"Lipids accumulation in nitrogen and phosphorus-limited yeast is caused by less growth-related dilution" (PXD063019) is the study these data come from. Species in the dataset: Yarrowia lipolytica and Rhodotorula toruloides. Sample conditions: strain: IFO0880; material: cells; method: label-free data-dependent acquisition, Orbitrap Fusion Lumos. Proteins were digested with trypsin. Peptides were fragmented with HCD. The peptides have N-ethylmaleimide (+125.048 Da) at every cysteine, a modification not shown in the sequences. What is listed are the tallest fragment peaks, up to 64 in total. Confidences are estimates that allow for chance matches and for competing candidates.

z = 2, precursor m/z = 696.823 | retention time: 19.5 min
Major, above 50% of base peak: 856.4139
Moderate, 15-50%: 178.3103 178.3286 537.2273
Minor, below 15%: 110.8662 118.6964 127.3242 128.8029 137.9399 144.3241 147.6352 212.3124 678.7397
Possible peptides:
- YTGSQPSSPESPR (toss-up, 60%)
- none of these (toss-up, 40%)
Peak identities: y8 (856.4139) | b5 (537.2273)